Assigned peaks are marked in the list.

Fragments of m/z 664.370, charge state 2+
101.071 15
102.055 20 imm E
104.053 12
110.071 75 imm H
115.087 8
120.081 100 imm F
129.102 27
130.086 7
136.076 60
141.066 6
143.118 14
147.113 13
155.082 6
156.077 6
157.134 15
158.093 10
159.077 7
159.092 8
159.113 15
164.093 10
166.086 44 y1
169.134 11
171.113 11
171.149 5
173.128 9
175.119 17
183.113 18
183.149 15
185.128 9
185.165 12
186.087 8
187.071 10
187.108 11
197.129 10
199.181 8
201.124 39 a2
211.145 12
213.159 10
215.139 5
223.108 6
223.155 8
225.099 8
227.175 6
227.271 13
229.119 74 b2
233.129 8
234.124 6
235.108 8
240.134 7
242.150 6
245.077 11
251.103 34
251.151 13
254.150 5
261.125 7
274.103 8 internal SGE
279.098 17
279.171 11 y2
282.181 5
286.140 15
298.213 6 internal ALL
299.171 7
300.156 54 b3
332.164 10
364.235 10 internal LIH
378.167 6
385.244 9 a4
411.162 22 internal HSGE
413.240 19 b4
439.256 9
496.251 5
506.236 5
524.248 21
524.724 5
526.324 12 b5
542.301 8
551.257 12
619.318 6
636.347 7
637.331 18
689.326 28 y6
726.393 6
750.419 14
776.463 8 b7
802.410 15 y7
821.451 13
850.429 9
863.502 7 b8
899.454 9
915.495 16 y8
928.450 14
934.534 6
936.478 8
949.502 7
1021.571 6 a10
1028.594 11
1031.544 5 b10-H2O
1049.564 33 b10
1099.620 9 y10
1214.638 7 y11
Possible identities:
1. LDALLIHSGELF | 99%
Mods: none; Molecular formula: C62H98N14O18; Calculated mass: 1326.7184 Da; Matched intensity: 44%; Backbone bonds with an ion: 10 of 11; Termini: one end was not made by the enzyme

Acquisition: Protease for the digest: trypsin. Fragmentation used: HCD.